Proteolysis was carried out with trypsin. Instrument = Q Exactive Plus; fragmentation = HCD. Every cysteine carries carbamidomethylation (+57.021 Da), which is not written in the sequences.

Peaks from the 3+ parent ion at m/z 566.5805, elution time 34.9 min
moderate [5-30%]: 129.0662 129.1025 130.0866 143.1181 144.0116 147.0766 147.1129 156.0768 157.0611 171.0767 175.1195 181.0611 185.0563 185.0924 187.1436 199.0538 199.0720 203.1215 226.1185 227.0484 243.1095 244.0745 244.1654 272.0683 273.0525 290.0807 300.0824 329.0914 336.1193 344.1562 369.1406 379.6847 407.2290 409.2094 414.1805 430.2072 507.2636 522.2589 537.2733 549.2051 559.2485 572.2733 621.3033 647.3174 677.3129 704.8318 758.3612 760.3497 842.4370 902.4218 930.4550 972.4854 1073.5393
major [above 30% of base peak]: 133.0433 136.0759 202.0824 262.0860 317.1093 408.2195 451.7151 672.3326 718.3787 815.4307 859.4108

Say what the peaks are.
262.0860: a2, 133.0433: a1, 136.0759: immonium Y, 859.4108: y7, 147.1129: y1, 129.1025: y1-H2O, 758.3612: y6, 621.3033: y5, 290.0807: b2, 704.8318: y12^2, 130.0866: y1-NH3, 537.2733: y9^2, 379.6847: y6^2, 647.3174: y11^2, 430.2072: y7^2, 272.0683: b2-H2O, 972.4854: y8, 1073.5393: y9, 336.1193: internal DGY, 507.2636: y4, 760.3497: y13-H2O^2

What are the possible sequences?
- CEDGYTLTHNTCVK (0.99)
Further peaks fit a co-eluting peptide: SNDPPVDYPK (2+), giving 202.0824: b2, 244.1654: y2, 317.1093: b3, 407.2290: y3, 522.2589: y4, 718.3787: y6, 815.4307: y7, 930.4550: y8